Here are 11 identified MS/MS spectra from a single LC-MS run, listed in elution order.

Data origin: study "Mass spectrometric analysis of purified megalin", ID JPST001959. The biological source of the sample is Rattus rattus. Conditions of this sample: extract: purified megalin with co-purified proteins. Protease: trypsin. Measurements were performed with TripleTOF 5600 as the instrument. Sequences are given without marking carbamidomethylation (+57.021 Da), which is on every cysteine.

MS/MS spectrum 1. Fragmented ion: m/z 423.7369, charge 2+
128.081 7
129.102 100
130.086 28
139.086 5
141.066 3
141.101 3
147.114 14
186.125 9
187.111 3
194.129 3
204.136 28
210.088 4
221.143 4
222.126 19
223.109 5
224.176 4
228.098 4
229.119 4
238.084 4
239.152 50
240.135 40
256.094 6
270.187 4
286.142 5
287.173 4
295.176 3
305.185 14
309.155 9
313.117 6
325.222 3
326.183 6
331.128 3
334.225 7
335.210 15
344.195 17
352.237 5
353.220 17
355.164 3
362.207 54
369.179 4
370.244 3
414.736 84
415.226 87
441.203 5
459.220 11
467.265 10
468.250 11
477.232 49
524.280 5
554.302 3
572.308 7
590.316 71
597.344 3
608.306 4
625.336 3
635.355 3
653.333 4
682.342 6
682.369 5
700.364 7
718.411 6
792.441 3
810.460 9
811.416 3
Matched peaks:
m/z 129.102: y1-H2O
m/z 130.086: y1-NH3
m/z 147.114: y1
m/z 186.125: y2-H2O
m/z 187.111: y2-NH3
m/z 204.136: y2
m/z 229.119: ID internal
m/z 239.152: b2-H2O
m/z 240.135: b2-NH3
m/z 286.142: IDG internal
m/z 287.173: y3-H2O
m/z 305.185: y3
m/z 331.128: DGTG internal
m/z 344.195: y4-H2O
m/z 352.237: b3-H2O
m/z 353.220: b3-NH3
m/z 362.207: y4
m/z 370.244: b3
m/z 414.736: prec-H2O 2+
m/z 415.226: prec-NH3 2+
m/z 459.220: y5-H2O
m/z 467.265: b4-H2O
m/z 468.250: b4-NH3
m/z 477.232: y5
m/z 524.280: b5-H2O
m/z 572.308: y6-H2O
m/z 590.316: y6
m/z 625.336: b6-H2O
m/z 700.364: b7
m/z 718.411: y7
Suggested sequence: QKIDGTGK
Reliability: 99%

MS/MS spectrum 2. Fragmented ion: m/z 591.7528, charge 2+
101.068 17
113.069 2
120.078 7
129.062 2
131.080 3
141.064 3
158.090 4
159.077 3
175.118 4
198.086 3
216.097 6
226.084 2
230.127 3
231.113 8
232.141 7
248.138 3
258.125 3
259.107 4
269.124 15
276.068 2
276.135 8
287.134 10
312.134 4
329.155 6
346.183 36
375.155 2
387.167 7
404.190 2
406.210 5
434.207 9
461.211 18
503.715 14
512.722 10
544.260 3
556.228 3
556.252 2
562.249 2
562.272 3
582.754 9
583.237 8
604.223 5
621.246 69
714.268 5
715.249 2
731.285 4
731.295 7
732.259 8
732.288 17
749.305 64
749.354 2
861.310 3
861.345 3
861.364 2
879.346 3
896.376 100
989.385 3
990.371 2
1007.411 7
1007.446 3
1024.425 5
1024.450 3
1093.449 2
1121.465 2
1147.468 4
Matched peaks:
m/z 120.078: imm. F
m/z 131.080: a2
m/z 141.064: b2-H2O
m/z 158.090: y1-NH3
m/z 159.077: b2
m/z 175.118: y1
m/z 216.097: SQ internal
m/z 232.141: y2
m/z 248.138: QF-CO internal
m/z 269.124: b3-H2O
m/z 276.068: CD internal
m/z 276.135: QF internal
m/z 287.134: b3
m/z 329.155: y3-NH3
m/z 346.183: y3
m/z 375.155: y6 2+
m/z 406.210: a4
m/z 434.207: b4
m/z 461.211: y4
m/z 503.715: y8-H2O 2+
m/z 512.722: y8 2+
m/z 544.260: b5-H2O
m/z 556.228: y9 2+
m/z 562.272: b5
m/z 582.754: prec-H2O 2+
m/z 583.237: prec-NH3 2+
m/z 604.223: y5-NH3
m/z 621.246: y5
m/z 731.285: y6-H2O
m/z 732.259: y6-NH3
m/z 749.305: y6
m/z 879.346: y7-NH3
m/z 896.376: y7
m/z 990.371: b9-H2O
m/z 1007.411: y8-NH3
m/z 1024.425: y8
m/z 1093.449: y9-H2O
Suggested sequence: ASQFQCDNGR
Reliability: 99%

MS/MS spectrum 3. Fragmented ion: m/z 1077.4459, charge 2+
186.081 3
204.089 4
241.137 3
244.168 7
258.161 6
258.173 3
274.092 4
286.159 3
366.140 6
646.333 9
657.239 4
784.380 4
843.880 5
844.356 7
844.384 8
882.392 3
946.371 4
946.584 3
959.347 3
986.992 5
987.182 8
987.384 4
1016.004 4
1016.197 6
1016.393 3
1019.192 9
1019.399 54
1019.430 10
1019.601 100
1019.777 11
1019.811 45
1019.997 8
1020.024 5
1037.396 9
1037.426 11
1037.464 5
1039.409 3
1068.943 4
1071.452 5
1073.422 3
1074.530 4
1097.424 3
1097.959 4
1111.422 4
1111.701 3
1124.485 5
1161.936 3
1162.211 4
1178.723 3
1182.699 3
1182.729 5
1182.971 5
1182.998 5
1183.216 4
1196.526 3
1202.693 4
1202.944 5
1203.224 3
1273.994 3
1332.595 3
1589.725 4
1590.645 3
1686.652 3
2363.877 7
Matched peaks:
m/z 843.880: y14 2+
m/z 844.384: y14 2+ isotope
m/z 882.392: y7
m/z 959.347: b8
m/z 1068.943: prec-NH3 2+
m/z 1124.485: y9
m/z 1332.595: y11
Suggested sequence: GCSYPPCHANQFTCQNGR
Reliability: 90%

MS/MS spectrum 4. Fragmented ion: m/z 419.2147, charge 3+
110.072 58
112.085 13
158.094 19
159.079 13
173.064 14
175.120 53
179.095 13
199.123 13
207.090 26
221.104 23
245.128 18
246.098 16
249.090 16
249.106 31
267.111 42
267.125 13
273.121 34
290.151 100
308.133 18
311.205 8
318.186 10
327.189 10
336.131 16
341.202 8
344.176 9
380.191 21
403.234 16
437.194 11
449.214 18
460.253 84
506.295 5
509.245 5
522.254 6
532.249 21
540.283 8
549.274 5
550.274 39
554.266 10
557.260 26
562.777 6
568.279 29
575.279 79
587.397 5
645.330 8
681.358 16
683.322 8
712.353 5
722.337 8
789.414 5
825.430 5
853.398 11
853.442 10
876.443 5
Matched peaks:
m/z 110.072: imm. H
m/z 158.094: y1-NH3
m/z 175.120: y1
m/z 267.111: EH internal
m/z 273.121: y2-NH3
m/z 290.151: y2
m/z 380.191: b3
m/z 403.234: y3
m/z 449.214: b4-H2O
m/z 460.253: y4
m/z 540.283: a5
m/z 562.777: y10-H2O 2+
m/z 568.279: b5
m/z 575.279: y5
m/z 681.358: b6
m/z 789.414: y7
m/z 853.398: b8
m/z 876.443: y8
Suggested sequence: IEHSTLDGLDR
Reliability: 99%

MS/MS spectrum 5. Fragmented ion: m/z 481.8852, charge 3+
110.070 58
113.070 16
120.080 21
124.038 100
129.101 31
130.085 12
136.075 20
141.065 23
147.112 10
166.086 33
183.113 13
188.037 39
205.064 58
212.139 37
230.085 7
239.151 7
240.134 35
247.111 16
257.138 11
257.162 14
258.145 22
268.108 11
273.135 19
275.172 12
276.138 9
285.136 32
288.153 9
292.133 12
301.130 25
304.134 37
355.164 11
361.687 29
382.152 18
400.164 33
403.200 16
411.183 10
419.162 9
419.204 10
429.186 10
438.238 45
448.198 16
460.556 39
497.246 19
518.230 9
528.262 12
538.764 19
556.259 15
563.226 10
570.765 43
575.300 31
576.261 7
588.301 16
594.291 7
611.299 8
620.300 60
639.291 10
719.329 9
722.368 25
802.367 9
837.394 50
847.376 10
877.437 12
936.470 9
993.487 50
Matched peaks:
m/z 110.070: imm. H
m/z 120.080: imm. F
m/z 130.085: y1-NH3
m/z 136.075: imm. Y
m/z 141.065: b2-CH4SO
m/z 147.112: y1
m/z 205.064: b2
m/z 240.134: b3-CH4SO
m/z 247.111: M[Oxidation]V internal
m/z 257.162: y2-H2O
m/z 258.145: y2-NH3
m/z 273.135: HY-CO internal
m/z 275.172: y2
m/z 276.138: a3
m/z 285.136: FH internal
m/z 288.153: y4 2+
m/z 292.133: YQ internal
m/z 301.130: HY internal
m/z 304.134: b3
m/z 361.687: y5 2+
m/z 400.164: DFH internal
m/z 419.162: M[Oxidation]GVD internal
m/z 419.204: y6 2+
m/z 438.238: y3
m/z 448.198: FHY internal
m/z 460.556: prec-CH4SO 3+
m/z 497.246: y8 2+
m/z 538.764: y9-CH4SO 2+
m/z 563.226: DFHY internal
m/z 570.765: y9 2+
m/z 575.300: y4
m/z 576.261: FHYQ internal
m/z 588.301: y10-CH4SO 2+
m/z 611.299: y10-H2O 2+
m/z 620.300: y10 2+
m/z 722.368: y5
m/z 837.394: y6
m/z 936.470: y7
m/z 993.487: y8
Suggested sequence: GM[Oxidation]VM[Oxidation]GVDFHYQK
Reliability: 99%

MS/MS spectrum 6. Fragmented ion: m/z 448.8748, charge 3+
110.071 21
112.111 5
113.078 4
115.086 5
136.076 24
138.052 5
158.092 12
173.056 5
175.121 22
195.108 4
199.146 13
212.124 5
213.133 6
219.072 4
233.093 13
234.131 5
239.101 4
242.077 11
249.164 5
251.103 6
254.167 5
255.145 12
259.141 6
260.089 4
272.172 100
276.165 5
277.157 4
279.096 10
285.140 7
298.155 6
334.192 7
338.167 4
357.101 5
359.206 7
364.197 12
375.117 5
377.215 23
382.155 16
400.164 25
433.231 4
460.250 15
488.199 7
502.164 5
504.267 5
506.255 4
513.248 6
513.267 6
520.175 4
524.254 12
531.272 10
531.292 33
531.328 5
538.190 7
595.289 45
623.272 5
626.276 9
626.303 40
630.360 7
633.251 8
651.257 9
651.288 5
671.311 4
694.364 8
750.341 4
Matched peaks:
m/z 136.076: imm. Y
m/z 158.092: y1-NH3
m/z 175.121: y1
m/z 242.077: DGS-H2O internal
m/z 251.103: a2
m/z 259.141: y2-NH3
m/z 260.089: DGS internal
m/z 276.165: y2
m/z 279.096: b2
m/z 359.206: y3-H2O
m/z 375.117: DGSD internal
m/z 377.215: y3
m/z 460.250: y4-CH4SO
m/z 520.175: b5-H2O
m/z 524.254: y4
m/z 531.292: y5-CH4SO
m/z 595.289: y5
m/z 623.272: a6
m/z 630.360: y6-CH4SO
m/z 633.251: b6-H2O
m/z 651.257: b6
m/z 694.364: y6
m/z 750.341: b7
Suggested sequence: YDGSDLVAM[Oxidation]TTR
Reliability: 99%

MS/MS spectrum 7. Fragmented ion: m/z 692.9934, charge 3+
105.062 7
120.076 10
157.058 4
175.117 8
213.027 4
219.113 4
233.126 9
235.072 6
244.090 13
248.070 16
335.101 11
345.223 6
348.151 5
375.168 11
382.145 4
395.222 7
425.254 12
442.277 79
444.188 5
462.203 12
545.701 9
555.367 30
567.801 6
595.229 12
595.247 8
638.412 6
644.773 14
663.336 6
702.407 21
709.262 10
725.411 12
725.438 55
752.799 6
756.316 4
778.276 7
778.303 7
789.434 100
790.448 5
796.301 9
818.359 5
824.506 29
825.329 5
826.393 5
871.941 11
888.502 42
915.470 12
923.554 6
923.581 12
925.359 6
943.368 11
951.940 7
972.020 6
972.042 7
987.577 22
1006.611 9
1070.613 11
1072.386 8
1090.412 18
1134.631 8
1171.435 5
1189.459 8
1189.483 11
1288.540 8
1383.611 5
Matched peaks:
m/z 175.117: y1
m/z 248.070: b2
m/z 335.101: b3
m/z 345.223: y3
m/z 375.168: PYN internal
m/z 382.145: SFM[Oxidation] internal
m/z 395.222: y7 2+
m/z 425.254: y4-NH3
m/z 442.277: y4
m/z 462.203: SPYN internal
m/z 555.367: y5
m/z 567.801: y10 2+
m/z 595.229: b5
m/z 702.407: y6
m/z 709.262: b6
m/z 725.438: y7-CH4SO
m/z 778.276: b7-H2O
m/z 789.434: y7
m/z 796.301: b7
m/z 824.506: y8-CH4SO
m/z 871.941: y15 2+
m/z 888.502: y8
m/z 915.470: y16 2+
m/z 925.359: b8-H2O
m/z 943.368: b8
m/z 987.577: y9
m/z 1070.613: y10-CH4SO
m/z 1072.386: b9-H2O
m/z 1090.412: b9
m/z 1171.435: b10-H2O
m/z 1189.459: b10
m/z 1288.540: b11
Suggested sequence: SCSPYNSFM[Oxidation]VVSM[Oxidation]LPAVR
Reliability: 99%

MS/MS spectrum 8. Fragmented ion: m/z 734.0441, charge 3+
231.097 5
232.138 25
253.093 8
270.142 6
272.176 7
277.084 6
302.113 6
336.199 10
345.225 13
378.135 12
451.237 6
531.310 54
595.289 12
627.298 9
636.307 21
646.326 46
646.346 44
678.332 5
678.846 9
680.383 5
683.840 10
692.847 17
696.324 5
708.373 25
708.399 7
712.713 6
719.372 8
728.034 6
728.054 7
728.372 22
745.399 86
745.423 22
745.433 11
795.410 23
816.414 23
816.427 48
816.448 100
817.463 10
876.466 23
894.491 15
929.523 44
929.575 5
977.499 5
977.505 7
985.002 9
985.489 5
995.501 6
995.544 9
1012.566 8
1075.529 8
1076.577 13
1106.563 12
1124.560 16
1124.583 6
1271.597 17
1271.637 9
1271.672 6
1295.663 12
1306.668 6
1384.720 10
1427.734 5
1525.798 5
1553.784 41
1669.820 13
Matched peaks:
m/z 231.097: TE internal
m/z 232.138: y2
m/z 253.093: HD internal
m/z 302.113: DW internal
m/z 336.199: b3
m/z 345.225: y3
m/z 378.135: TEM[Oxidation] internal
m/z 451.237: b4
m/z 531.310: y4
m/z 595.289: b6
m/z 627.298: b12-H2O 2+
m/z 636.307: b12 2+
m/z 646.326: y5
m/z 683.840: b13-H2O 2+
m/z 692.847: b13 2+
m/z 708.373: b7
m/z 712.713: prec-CH4SO 3+
m/z 719.372: b14-H2O 2+
m/z 728.034: prec-H2O 3+
m/z 728.372: b14 2+
m/z 745.399: y6
m/z 795.410: b8
m/z 816.427: y7
m/z 876.466: b9-H2O
m/z 894.491: b9
m/z 929.523: y8
m/z 977.505: b10-H2O
m/z 985.002: b18 2+
m/z 995.501: b10
m/z 1012.566: y9-CH4SO
m/z 1076.577: y9
m/z 1106.563: b11-H2O
m/z 1124.560: b11
m/z 1271.597: b12
m/z 1306.668: y11
m/z 1669.820: b16
Suggested sequence: VVHDSGLSVTEM[Oxidation]IAVDWIGR
Reliability: 99%

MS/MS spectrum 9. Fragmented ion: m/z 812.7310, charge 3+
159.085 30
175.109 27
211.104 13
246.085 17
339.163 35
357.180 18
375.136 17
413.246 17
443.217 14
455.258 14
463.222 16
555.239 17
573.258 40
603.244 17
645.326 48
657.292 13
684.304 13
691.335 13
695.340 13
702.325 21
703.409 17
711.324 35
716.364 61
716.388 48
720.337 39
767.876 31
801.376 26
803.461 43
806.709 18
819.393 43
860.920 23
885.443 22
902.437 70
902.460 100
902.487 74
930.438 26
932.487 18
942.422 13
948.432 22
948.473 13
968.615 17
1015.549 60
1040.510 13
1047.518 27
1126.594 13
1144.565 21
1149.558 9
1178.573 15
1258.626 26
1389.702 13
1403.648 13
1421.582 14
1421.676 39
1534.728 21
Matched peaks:
m/z 211.104: b2-H2O
m/z 339.163: b3-H2O
m/z 357.180: b3
m/z 375.136: MNE internal
m/z 443.217: y7-NH3 2+
m/z 463.222: SEFV internal
m/z 555.239: b5-H2O
m/z 573.258: b5
m/z 645.326: y5
m/z 695.340: y11 2+
m/z 702.325: b6-H2O
m/z 716.364: y6
m/z 720.337: b6
m/z 801.376: b7-H2O
m/z 806.709: prec-H2O 3+
m/z 819.393: b7
m/z 885.443: y7-NH3
m/z 902.437: y7
m/z 930.438: b8-H2O
m/z 948.432: b8
m/z 1015.549: y8
m/z 1040.510: y17 2+
m/z 1047.518: b9
m/z 1126.594: y9-H2O
m/z 1144.565: y9
m/z 1258.626: y10
m/z 1403.648: b12-H2O
m/z 1534.728: b13
Suggested sequence: EVQSEFVEVMNEIWANDQIR
Reliability: 99%

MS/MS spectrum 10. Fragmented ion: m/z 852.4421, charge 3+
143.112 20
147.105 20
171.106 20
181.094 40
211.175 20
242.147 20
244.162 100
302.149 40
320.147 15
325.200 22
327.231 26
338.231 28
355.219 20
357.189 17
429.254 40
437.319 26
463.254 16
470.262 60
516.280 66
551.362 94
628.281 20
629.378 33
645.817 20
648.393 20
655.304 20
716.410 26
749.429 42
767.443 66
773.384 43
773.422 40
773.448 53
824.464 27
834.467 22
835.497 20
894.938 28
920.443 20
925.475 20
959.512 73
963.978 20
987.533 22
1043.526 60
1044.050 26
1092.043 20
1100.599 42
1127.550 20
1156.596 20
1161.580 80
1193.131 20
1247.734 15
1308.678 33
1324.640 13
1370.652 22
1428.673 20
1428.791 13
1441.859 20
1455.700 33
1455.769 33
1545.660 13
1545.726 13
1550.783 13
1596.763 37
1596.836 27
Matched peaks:
m/z 242.147: b3
m/z 244.162: y2
m/z 429.254: y4
m/z 470.262: b5
m/z 516.280: y5
m/z 645.817: y12-H2O 2+
m/z 716.410: y7
m/z 749.429: b8-H2O
m/z 767.443: b8
m/z 773.422: y8
m/z 824.464: b9
m/z 894.938: y16 2+
m/z 959.512: y9
m/z 987.533: b10
m/z 1043.526: y19 2+
m/z 1092.043: y20-H2O 2+
m/z 1100.599: b11
m/z 1161.580: y11
m/z 1455.700: y13
m/z 1550.783: y14-H2O
m/z 1596.763: b15
Suggested sequence: GIALDPTVGYLFFSDWGSLSGQPK
Reliability: 90%

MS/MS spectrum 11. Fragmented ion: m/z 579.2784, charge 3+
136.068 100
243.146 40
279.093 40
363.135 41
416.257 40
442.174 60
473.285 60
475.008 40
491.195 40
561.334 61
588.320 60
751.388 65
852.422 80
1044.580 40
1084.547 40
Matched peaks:
m/z 279.093: b2
m/z 416.257: y3
m/z 473.285: y4
m/z 588.320: y5
m/z 751.388: y6
m/z 852.422: y7
Suggested sequence: YDYIETVTYDGIQR
Reliability: 90%